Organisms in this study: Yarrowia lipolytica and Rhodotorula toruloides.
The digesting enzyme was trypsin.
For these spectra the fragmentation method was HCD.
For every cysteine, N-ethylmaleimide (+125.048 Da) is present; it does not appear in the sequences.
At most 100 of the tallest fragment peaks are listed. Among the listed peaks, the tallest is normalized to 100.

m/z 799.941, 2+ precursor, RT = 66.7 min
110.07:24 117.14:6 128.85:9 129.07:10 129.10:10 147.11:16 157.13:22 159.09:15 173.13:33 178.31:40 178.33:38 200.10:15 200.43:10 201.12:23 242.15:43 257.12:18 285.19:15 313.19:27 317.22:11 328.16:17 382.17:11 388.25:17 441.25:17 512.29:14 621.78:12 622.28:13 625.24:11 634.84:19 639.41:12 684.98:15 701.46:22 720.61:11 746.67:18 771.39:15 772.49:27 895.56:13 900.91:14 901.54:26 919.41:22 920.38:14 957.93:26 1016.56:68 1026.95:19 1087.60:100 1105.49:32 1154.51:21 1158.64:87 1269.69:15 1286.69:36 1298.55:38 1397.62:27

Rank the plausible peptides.
ALGAQAADEASLIAAVK
Estimated confidence: 0.99

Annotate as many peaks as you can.
y1+ (147.11) | y3+ (317.22) | y4+ (388.25) | y7+ (701.46) | y8+ (772.49) | y9+ (901.54) | y10+ (1016.56) | y11+ (1087.60) | y12+ (1158.64) | y13+ (1286.69) | b3+ (242.15) | b4+ (313.19) | b5+ (441.25) | b6+ (512.29) | y1-H2O+ (129.10) | y13-H2O++ (634.84) | a2+ (157.13) | a4+ (285.19) | internal-GA (129.07) | internal-SL-CO (173.13) | internal-AQ (200.10) | internal-SL (201.12) | internal-GAQ (257.12) | internal-GAQA (328.16)